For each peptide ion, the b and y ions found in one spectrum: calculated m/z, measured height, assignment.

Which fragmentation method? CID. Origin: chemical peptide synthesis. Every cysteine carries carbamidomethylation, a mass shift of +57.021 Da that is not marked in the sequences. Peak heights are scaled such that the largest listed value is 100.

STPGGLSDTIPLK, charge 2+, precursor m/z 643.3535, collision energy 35
189.087|1 <b(2)>
260.197|1 <y(2)>
286.140|1 <b(3)>
343.161|1 <b(4)>
357.250|10 <y(3)>
387.224|1 <y(7)(2+)>
400.183|1 <b(5)>
470.334|1 <y(4)>
472.277|1 <y(9)(2+)>
500.787|1 <y(10)(2+)>
513.267|1 <b(6)>
549.314|100 <y(11)(2+)>
571.381|1 <y(5)>
599.838|1 <y(12)(2+)>
600.299|1 <b(7)>
686.408|1 <y(6)>
715.326|1 <b(8)>
773.440|4 <y(7)>
816.373|1 <b(9)>
886.524|1 <y(8)>
929.457|8 <b(10)>
943.546|1 <y(9)>
1000.567|1 <y(10)>
1026.510|1 <b(11)>
1097.620|6 <y(11)>
1139.594|1 <b(12)>

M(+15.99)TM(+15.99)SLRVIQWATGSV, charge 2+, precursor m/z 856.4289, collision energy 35
249.090|1 <b(2)>
262.140|1 <y(3)>
363.187|10 <y(4)>
396.126|1 <b(3)>
426.209|1 <b(7)(2+)>
434.225|14 <y(5)>
483.158|1 <b(4)>
546.781|4 <b(9)(2+)>
596.242|4 <b(5)>
615.354|1 <y(11)(2+)>
620.304|30 <y(6)>
639.820|10 <b(10)(2+)>
675.339|52 <b(11)(2+)>
725.863|74 <b(12)(2+)>
732.387|6 <y(13)(2+)>
748.362|28 <y(7)>
752.343|8 <b(6)>
754.373|23 <b(13)(2+)>
797.889|100 <b(14)(2+)>
960.515|2 <y(9)>
964.495|48 <b(8)>
1092.554|53 <b(9)>
1116.616|6 <y(10)>
1229.700|1 <y(11)>
1278.633|53 <b(10)>
1316.732|2 <y(12)>
1349.670|49 <b(11)>
1450.718|2 <b(12)>
1463.767|1 <y(13)>
1507.740|1 <b(13)>

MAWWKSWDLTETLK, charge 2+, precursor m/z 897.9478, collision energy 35
260.197|1 <y(2)>
361.245|5 <y(3)>
389.164|23 <b(3)>
410.227|1 <y(7)(2+)>
490.287|6 <y(4)>
503.266|1 <y(8)(2+)>
575.244|14 <b(4)>
591.335|6 <y(5)>
610.830|5 <y(10)(2+)>
703.338|6 <b(5)>
703.869|52 <y(11)(2+)>
704.419|52 <y(6)>
717.829|1 <b(11)(2+)>
768.353|5 <b(12)(2+)>
790.370|15 <b(6)>
796.909|48 <y(12)(2+)>
819.446|19 <y(7)>
832.428|8 <y(13)(2+)>
976.450|6 <b(7)>
1005.525|23 <y(8)>
1091.477|22 <b(8)>
1092.557|100 <y(9)>
1204.561|5 <b(9)>
1220.652|46 <y(10)>
1305.609|6 <b(10)>
1406.731|17 <y(11)>
1434.651|4 <b(11)>
1535.699|1 <b(12)>
1592.811|1 <y(12)>
1648.783|3 <b(13)>